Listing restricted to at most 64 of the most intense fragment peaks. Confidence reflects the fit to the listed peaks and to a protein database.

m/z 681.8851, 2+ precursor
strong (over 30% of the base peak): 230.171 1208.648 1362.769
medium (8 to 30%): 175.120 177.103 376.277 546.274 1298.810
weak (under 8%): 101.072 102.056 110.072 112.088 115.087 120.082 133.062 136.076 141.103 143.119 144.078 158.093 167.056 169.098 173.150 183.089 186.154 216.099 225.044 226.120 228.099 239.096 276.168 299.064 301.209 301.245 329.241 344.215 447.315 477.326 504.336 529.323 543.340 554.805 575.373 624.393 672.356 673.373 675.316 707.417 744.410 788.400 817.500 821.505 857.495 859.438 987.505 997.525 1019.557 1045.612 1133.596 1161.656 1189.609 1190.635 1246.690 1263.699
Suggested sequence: [+229.1629]-NSDELAQK[+229.1629] - firm, 99%
Calculated mass: 1361.7556 Da
Precursor error: +0.0 ppm
Matched intensity: 49%
Bond coverage: 6 of 7
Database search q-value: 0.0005
Measured neutral mass: 1361.756 Da
Order taken from the database: S2-D3
Annotated peaks:
  101.072 Q immonium
  102.056 E immonium
  230.171 cleaved tag
  344.215 b(1)
  376.277 y(1)
  504.336 y(2)
  546.274 b(3)
  575.373 y(3)
  673.373 precursor-NH3++
  675.316 b(4)
  788.400 b(5)
  817.500 y(5)
  859.438 b(6)
  987.505 b(7)
  1019.557 y(7)
  1362.769 precursor

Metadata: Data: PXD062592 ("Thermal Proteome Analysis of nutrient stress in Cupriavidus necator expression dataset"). Source organism: Cupriavidus necator H16. Conditions of this sample: strain: H16; material: cells. Digestion enzyme: trypsin. The peptides were measured on Q Exactive. Fragment m/z values are singly charged equivalents where a charge could be assigned, and as recorded otherwise.